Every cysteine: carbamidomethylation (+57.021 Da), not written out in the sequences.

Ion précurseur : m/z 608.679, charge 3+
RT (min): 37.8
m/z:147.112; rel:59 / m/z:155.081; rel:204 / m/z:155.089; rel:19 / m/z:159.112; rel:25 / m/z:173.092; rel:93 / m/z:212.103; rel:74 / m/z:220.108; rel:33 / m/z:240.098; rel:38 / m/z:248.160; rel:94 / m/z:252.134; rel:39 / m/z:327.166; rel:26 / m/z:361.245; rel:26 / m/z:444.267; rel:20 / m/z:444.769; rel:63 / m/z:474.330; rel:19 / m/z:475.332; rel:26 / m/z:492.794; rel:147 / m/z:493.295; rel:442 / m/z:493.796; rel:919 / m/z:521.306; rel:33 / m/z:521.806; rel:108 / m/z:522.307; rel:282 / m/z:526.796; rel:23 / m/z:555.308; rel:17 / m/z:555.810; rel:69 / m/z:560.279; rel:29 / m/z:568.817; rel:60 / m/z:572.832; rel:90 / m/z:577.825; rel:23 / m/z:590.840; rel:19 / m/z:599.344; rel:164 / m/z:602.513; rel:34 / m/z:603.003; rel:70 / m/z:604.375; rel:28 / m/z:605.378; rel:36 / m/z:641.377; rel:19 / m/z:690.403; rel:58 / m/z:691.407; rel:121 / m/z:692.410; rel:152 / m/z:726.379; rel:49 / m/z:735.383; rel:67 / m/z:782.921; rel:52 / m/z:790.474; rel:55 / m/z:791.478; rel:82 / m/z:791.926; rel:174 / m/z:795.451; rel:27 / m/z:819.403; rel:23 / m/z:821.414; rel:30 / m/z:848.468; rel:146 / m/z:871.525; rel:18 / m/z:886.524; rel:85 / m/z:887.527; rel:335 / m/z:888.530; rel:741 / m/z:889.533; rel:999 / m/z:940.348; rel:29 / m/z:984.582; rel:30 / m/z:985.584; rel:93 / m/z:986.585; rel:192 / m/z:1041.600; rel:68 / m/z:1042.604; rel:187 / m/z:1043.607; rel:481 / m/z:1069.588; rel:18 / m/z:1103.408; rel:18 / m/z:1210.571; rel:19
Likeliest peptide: KLLSSDRNPPIDDLIK (0.90)
Modified residues: none | Elemental formula: C80H138N22O26 | Calculated mass: 1823.0153 Da | Bond coverage: 7 of 15 | Neutral mass: 1823.015 Da
Peak labels:
m/z 147.112: y1
m/z 590.840: y10 2+
m/z 735.383: y13 2+
m/z 791.926: y14 2+
m/z 848.468: y15 2+
m/z 726.379: b13 2+
m/z 782.921: b14 2+
m/z 603.003: p-NH3 3+

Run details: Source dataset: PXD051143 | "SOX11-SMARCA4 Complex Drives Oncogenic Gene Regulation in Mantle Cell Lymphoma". Origin (species): Homo sapiens. Experimental condition: strain: JVM2; material: nuclear protein extract; genotype: BioID2 only (control); treatment: doxycycline 0.1 ug/mL and biotin 50 uM; time: 24 h; extract: streptavidin pull-down of biotinylated proteins. Digestion was done with trypsin. Mass spectrometer: Orbitrap Fusion Lumos. Fragmentation method: HCD.